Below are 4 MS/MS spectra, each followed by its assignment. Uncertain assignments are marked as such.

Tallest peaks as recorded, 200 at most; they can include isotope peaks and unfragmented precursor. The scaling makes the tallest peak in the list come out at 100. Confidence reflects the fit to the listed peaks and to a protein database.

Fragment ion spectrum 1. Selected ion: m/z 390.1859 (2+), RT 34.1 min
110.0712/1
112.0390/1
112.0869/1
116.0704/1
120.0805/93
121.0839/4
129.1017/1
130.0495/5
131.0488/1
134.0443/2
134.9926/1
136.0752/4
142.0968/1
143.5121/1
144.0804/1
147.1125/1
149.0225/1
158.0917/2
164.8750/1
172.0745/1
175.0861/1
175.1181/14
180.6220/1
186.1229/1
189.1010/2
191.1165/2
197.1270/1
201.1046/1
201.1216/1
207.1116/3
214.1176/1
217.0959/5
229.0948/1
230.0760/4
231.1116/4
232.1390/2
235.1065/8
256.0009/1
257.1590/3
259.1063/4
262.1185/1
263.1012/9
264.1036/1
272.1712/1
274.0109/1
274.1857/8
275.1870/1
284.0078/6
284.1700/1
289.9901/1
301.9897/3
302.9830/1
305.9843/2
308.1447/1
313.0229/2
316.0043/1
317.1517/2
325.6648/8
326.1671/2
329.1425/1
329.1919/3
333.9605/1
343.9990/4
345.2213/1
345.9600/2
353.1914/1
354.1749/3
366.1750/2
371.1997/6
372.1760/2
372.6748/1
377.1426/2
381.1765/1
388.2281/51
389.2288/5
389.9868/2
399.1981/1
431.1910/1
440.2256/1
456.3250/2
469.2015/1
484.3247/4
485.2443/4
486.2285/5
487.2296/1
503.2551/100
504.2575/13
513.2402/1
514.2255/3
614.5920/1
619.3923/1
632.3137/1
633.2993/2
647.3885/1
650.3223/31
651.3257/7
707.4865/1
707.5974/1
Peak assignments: 175.1181 -> y1 +R | 274.1857 -> y2 +V | 388.2281 -> y3 +N | 503.2551 -> y4 +D | 650.3223 -> y5 +F | 325.6648 -> y5++ | 130.0495 -> b1 +[+42.0106]-S | 158.0917 -> y1-NH3 | 257.1590 -> y2-NH3 | 371.1997 -> y3-NH3 | 485.2443 -> y4-H2O | 486.2285 -> y4-NH3 | 632.3137 -> y5-H2O | 633.2993 -> y5-NH3 | 317.1517 -> y5-NH3++ | 259.1063 -> b2-H2O | 381.1765 -> parent-H2O++ | 186.1229 -> internal-NV-CO | 214.1176 -> internal-NV | 230.0760 -> internal-DN | 235.1065 -> internal-FD-CO | 263.1012 -> internal-FD | 329.1425 -> internal-DNV | 377.1426 -> internal-FDN | 112.0869 -> imm R-NH3 | 120.0805 -> imm F | 121.0839 -> imm F iso1 | 264.1036 -> internal-FD iso1 | 275.1870 -> y2 iso1 | 326.1671 -> y5++ iso1 | 389.2288 -> y3 iso1 | 487.2296 -> y4-NH3 iso1 | 504.2575 -> y4 iso1 | 651.3257 -> y5 iso1
Sequences that fit:
1) [+42.0106]-SFDNVR (99%)
Error: -4.8 ppm
Cleavages seen: 5 of 5
Measured neutral mass: 778.357 Da
Order taken from the database: none

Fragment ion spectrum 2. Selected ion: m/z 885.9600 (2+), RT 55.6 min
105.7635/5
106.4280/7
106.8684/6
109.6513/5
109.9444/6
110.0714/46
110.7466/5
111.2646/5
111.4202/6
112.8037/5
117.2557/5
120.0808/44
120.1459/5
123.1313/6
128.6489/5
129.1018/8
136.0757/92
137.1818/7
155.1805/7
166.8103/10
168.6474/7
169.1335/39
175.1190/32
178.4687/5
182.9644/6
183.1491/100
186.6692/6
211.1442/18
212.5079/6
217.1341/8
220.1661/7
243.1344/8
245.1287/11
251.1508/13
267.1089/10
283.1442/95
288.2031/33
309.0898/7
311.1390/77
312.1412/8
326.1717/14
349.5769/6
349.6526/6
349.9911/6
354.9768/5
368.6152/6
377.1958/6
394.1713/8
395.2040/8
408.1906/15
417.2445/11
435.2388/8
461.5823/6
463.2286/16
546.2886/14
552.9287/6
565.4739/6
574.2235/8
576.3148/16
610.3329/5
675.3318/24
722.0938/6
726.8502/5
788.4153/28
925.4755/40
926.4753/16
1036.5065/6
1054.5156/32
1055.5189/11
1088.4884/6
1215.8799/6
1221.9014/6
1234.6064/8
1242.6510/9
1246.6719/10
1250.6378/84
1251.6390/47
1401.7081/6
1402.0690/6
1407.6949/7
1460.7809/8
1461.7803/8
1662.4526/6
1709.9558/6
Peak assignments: 175.1190 -> y1 +R | 288.2031 -> y2 +I | 417.2445 -> y3 +E | 546.2886 -> y4 +E | 675.3318 -> y5 +E | 788.4153 -> y6 +L | 925.4755 -> y7 +H | 1054.5156 -> y8 +E | 1250.6378 -> y10 +PV | 1460.7809 -> y12 +PI | 311.1390 -> b2 +YF | 408.1906 -> b3 +P | 1036.5065 -> y8-H2O | 283.1442 -> a2 | 183.1491 -> internal-PI-CO | 211.1442 -> internal-PI | 217.1341 -> internal-FP-CO | 243.1344 -> internal-LE | 245.1287 -> internal-FP | 251.1508 -> internal-HL | 267.1089 -> internal-EH | 326.1717 -> internal-PVE | 463.2286 -> internal-PVEH | 576.3148 -> internal-PVEHL | 110.0714 -> imm H | 120.0808 -> imm F | 136.0757 -> imm Y | 312.1412 -> b2 iso1 | 926.4753 -> y7 iso1 | 1055.5189 -> y8 iso1 | 1251.6390 -> y10 iso1 | 1461.7803 -> y12 iso1
Sequences that fit:
1) YFPIPVEHLEEEIR (99%)
Error: +3.7 ppm
Cleavages seen: 11 of 13
Measured neutral mass: 1769.905 Da
Order taken from the database: Y1-F2, P5-V6

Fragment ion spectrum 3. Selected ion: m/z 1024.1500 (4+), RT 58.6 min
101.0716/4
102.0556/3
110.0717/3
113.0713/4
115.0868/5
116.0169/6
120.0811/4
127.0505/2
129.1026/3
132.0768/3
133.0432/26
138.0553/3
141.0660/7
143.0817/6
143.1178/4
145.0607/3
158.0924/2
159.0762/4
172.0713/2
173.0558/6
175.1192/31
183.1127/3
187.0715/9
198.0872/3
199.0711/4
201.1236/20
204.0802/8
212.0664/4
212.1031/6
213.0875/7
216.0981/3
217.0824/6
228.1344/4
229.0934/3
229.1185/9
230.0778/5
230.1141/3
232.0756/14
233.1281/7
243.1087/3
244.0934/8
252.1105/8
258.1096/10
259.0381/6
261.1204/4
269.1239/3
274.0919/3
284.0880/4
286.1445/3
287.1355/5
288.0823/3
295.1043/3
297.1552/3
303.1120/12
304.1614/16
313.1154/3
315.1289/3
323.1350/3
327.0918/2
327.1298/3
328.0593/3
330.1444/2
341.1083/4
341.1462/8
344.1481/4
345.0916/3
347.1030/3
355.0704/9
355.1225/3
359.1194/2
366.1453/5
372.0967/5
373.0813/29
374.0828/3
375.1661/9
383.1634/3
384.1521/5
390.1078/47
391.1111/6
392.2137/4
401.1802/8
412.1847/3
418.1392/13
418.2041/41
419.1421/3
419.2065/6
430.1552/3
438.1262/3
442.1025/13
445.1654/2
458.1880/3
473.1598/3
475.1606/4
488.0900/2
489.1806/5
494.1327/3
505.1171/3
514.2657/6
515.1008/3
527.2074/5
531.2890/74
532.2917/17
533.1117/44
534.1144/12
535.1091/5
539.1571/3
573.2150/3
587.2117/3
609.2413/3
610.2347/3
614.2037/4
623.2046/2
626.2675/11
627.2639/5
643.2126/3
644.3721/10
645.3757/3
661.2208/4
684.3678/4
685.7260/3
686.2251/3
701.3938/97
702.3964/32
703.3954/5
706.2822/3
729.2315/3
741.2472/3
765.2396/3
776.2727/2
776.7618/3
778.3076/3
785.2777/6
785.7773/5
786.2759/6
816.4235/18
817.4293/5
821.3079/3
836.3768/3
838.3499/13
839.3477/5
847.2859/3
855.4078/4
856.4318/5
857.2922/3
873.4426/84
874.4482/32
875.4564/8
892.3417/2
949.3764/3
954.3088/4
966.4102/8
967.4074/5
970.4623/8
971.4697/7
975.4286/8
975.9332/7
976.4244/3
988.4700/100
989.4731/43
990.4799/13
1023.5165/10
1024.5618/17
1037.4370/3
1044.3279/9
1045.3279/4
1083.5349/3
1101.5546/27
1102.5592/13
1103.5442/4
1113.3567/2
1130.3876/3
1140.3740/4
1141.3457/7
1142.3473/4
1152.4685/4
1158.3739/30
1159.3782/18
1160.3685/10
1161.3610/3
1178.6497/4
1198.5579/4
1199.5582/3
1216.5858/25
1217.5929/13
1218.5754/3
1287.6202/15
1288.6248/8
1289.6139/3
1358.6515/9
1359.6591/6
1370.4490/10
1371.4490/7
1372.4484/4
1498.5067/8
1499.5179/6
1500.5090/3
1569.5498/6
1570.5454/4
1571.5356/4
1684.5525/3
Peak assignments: 175.1192 -> y1 +R | 304.1614 -> y2 +E | 418.2041 -> y3 +N | 531.2890 -> y4 +L | 644.3721 -> y5 +I | 701.3938 -> y6 +G | 816.4235 -> y7 +D | 873.4426 -> y8 +G | 988.4700 -> y9 +D | 1101.5546 -> y10 +I | 1216.5858 -> y11 +D | 1287.6202 -> y12 +A | 1358.6515 -> y13 +A | 390.1078 -> b3 +C[+57.0215]DN | 158.0924 -> y1-NH3 | 287.1355 -> y2-NH3 | 401.1802 -> y3-NH3 | 514.2657 -> y4-NH3 | 684.3678 -> y6-NH3 | 970.4623 -> y9-H2O | 1083.5349 -> y10-H2O | 372.0967 -> b3-H2O | 373.0813 -> b3-NH3 | 533.1117 -> b4-NH3 | 1044.3279 -> b8-NH3 | 1158.3739 -> b9-NH3 | 1370.4490 -> b11-NH3 | 685.7260 -> b11-NH3++ | 1498.5067 -> b12-NH3 | 1569.5498 -> b13-NH3 | 785.2777 -> b13-NH3++ | 133.0432 -> a1 | 115.0868 -> internal-AA-CO | 143.0817 -> internal-AA | 145.0607 -> internal-N[+0.9840]G-CO | 159.0762 -> internal-AD-CO | 173.0558 -> internal-N[+0.9840]G | 187.0715 -> internal-AD | 199.0711 -> internal-DT-H2O | 201.1236 -> internal-DI-CO | 204.0802 -> internal-AC[+57.0215]-CO | 212.1031 -> internal-NP | 213.0875 -> internal-PD | 216.0981 -> internal-DQ-CO | 217.0824 -> internal-DT | 228.1344 -> internal-LN | 229.1185 -> internal-DI | 230.0778 -> internal-DN | 232.0756 -> internal-AC[+57.0215] | 244.0934 -> internal-DQ | 252.1105 -> internal-NH | 258.1096 -> internal-AAD | 288.0823 -> internal-DGD | 303.1120 -> internal-AC[+57.0215]A | 315.1289 -> internal-DQA | 327.1298 -> internal-NPD | 341.1462 -> internal-PDQ | 344.1481 -> internal-DID | 347.1030 -> internal-DAC[+57.0215] | 359.1194 -> internal-N[+0.9840]GEG | 375.1661 -> internal-PYN | 412.1847 -> internal-PDQA | 418.1392 -> internal-DAC[+57.0215]A | 430.1552 -> internal-DQAD | 527.2074 -> internal-PDQAD | 626.2675 -> internal-PYNHN | 101.0716 -> imm Q | 102.0556 -> imm E | 110.0717 -> imm H | 374.0828 -> b3-NH3 iso1 | 391.1111 -> b3 iso1 | 419.1421 -> internal-DAC[+57.0215]A iso1 | 419.2065 -> y3 iso1 | 532.2917 -> y4 iso1 | 534.1144 -> b4-NH3 iso1 | 645.3757 -> y5 iso1 | 686.2251 -> b11-NH3++ iso1 | 702.3964 -> y6 iso1 | 703.3954 -> y6 iso2 | 785.7773 -> b13-NH3++ iso1 | 786.2759 -> b13-NH3++ iso2 | 817.4293 -> y7 iso1 | 874.4482 -> y8 iso1 | 875.4564 -> y8 iso2 | 971.4697 -> y9-H2O iso1 | 989.4731 -> y9 iso1 | 990.4799 -> y9 iso2 | 1045.3279 -> b8-NH3 iso1 | 1102.5592 -> y10 iso1 | 1159.3782 -> b9-NH3 iso1 | 1217.5929 -> y11 iso1 | 1288.6248 -> y12 iso1 | 1359.6591 -> y13 iso1 | 1371.4490 -> b11-NH3 iso1 | 1372.4484 -> b11-NH3 iso2 | 1499.5179 -> b12-NH3 iso1 | 1500.5090 -> b12-NH3 iso2 | 1570.5454 -> b13-NH3 iso1 | 1571.5356 -> b13-NH3 iso2
Sequences that fit:
1) C[+57.0215]DNC[+57.0215]PYNHNPDQADTDNN[+0.9840]GEGDAC[+57.0215]AADIDGDGILNER (55%)
2) C[+57.0215]DNC[+57.0215]PYNHNPDQADTDN[+0.9840]NGEGDAC[+57.0215]AADIDGDGILNER (10%)
3) C[+57.0215]DNC[+57.0215]PYNHNPDQ[+0.9840]ADTDNNGEGDAC[+57.0215]AADIDGDGILNER (10%)
4) C[+57.0215]DNC[+57.0215]PYNHN[+0.9840]PDQADTDNNGEGDAC[+57.0215]AADIDGDGILNER (5%)
The fragments leave the site open.
Measured neutral mass: 4092.571 Da

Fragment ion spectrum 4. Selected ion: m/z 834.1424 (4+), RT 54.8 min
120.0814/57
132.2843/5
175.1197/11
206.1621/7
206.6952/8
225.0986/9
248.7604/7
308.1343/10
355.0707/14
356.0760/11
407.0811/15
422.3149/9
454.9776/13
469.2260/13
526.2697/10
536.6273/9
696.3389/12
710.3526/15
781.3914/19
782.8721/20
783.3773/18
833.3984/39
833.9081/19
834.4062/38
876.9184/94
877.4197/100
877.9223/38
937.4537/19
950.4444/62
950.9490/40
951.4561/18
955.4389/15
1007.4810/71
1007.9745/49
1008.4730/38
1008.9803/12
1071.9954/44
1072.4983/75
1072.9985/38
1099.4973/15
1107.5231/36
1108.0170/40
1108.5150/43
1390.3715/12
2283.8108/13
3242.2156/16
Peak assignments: 175.1197 -> y1 +R | 782.8721 -> y13++ | 876.9184 -> y15++ +ST | 950.4444 -> y16++ +F | 1007.4810 -> y17++ +N | 1071.9954 -> y18++ +E | 1107.5231 -> y19++ +A | 225.0986 -> b2 +SH | 526.2697 -> b5 +TVT | 308.1343 -> b3-H2O | 710.3526 -> b7-H2O | 781.3914 -> b8-H2O | 955.4389 -> b10-H2O | 120.0814 -> imm F | 783.3773 -> y13++ iso1 | 877.4197 -> y15++ iso1 | 877.9223 -> y15++ iso2 | 950.9490 -> y16++ iso1 | 951.4561 -> y16++ iso2 | 1007.9745 -> y17++ iso1 | 1008.4730 -> y17++ iso2 | 1008.9803 -> y17++ iso3 | 1072.4983 -> y18++ iso1 | 1072.9985 -> y18++ iso2 | 1108.0170 -> y19++ iso1 | 1108.5150 -> y19++ iso2
Sequences that fit:
1) SHTVTTTASSFAENFSTSSSSFAYDREFLR (90%)
Error: +5.5 ppm
Cleavages seen: 9 of 29
Measured neutral mass: 3332.540 Da
Order taken from the database: S1-H2, T3-T5, T6-F11, S16-T17, S18-L29

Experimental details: Species of origin: Homo sapiens. Protein digestion was performed with trypsin. Fragmentation | HCD.